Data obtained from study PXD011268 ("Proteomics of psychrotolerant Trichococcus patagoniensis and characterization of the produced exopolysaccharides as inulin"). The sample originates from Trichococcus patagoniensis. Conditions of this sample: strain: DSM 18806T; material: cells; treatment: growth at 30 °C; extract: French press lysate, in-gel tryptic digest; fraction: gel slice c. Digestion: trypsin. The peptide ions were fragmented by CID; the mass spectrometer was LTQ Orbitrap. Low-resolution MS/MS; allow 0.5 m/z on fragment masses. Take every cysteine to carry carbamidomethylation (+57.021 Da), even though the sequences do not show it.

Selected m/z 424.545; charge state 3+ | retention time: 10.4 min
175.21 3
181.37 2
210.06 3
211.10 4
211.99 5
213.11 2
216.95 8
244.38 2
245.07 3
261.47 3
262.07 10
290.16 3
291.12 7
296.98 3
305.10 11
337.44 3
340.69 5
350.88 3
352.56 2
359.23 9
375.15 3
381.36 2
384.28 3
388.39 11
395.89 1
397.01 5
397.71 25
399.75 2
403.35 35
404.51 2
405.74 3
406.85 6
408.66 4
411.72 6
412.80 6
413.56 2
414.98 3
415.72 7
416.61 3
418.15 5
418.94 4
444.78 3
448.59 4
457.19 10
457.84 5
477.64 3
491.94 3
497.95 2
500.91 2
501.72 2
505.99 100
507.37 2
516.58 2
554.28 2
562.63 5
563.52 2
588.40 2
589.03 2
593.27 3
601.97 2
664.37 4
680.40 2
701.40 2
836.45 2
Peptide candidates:
* M(+15.99)NPPLRGAEDR, probability 0.99
Chemical formula: C51H86N18O18S; Matched intensity: 39%; Bonds covered: 5 of 10; Protein: Dihydroorotase (pyrC, A0A2T5IL28); Species: Trichococcus patagoniensis; Stretches of unproven order: M1-N2, L5-E9
What each peak is:
y1	175.21
b2-NH3	245.07
b2	262.07
y2	290.16
y8 3+	305.10
b3	359.23
y7 2+	408.66
y8 2+	457.19
y9 2+	505.99